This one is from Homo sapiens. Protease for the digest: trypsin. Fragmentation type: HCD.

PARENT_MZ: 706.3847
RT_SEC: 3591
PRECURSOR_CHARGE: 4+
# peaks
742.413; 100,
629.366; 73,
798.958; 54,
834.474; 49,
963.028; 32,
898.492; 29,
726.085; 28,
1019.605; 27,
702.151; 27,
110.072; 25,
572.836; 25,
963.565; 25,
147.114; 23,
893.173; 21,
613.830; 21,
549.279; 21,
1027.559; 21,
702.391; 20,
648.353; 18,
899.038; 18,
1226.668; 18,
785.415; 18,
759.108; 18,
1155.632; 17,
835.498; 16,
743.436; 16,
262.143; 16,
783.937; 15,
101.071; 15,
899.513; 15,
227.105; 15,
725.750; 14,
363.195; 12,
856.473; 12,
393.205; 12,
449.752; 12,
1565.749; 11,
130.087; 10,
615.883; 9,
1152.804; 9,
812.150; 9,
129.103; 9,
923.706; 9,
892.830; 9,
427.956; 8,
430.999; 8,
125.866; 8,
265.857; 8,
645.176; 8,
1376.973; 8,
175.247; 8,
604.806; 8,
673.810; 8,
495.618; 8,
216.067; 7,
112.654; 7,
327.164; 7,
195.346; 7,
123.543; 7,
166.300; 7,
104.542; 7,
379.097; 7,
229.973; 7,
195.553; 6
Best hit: RQGWRTFLVIPELAQELHVWTDK (confidence 0.90)
Explained intensity: 46%
Cleavages seen: 9 of 22
Protein match: Cytosolic purine 5'-nucleotidase (NT5C2, P49902)
Position in protein: 363-385
Protein's organism: Homo sapiens
Neutral mass: 2821.510 Da
Order taken from the database: R1-T6, F7-I10, P11-E12, Q15-E16, L17-W20
What each peak is: 742.413 = b12(2+); 629.366 = b10(2+); 798.958 = b13(2+); 834.474 = b14(2+); 963.028 = b16(2+); 898.492 = y7; 110.072 = imm(H); 147.114 = y1; 1027.559 = b8-18; 785.415 = b6; 262.143 = y2; 101.071 = imm(Q); 227.105 = int(PE); 363.195 = y3; 393.205 = b6(2+); 130.087 = y1-17; 129.103 = y1-18; 604.806 = y10-18(2+)